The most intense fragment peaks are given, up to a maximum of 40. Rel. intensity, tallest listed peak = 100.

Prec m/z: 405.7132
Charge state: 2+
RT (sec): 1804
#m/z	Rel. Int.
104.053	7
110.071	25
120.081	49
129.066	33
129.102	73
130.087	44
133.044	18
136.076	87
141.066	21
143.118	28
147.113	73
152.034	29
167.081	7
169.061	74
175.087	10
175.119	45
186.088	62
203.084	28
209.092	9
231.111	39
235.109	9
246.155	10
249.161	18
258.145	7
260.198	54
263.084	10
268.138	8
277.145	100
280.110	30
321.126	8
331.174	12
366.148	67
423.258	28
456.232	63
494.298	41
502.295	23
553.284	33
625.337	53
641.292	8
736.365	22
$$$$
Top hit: GQMAYIK, probability 99%
Mods: none; Formula: C36H59N9O10S; Calculated monoisotopic mass: 809.4106 Da; Precursor error: +1.6 ppm; Explained intensity: 50%; Protein: Adaptin ear-binding coat-associated protein 2 (NECAP2, Q9NVZ3); Residues: 52-58; Organism: Homo sapiens; Order not shown by the fragments: G1-Q2
Annotation: 147.11: y1, 260.20: y2, 423.26: y3, 494.30: y4, 625.34: y5, 186.09: b2, 129.10: y1-H2O, 130.09: y1-NH3, 736.37: y6-NH3, 169.06: b2-NH3, 366.15: internal-MAY, 104.05: M immonium, 136.08: Y immonium

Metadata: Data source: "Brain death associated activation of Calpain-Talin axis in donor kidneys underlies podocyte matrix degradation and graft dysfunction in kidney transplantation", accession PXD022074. Species: Homo sapiens. Experimental condition: run type: fraction series; material: kidney cortex biopsy, pooled; fraction: gel slice 17. Enzyme used for proteolysis: trypsin. The experiment used Q Exactive HF as its mass spectrometer.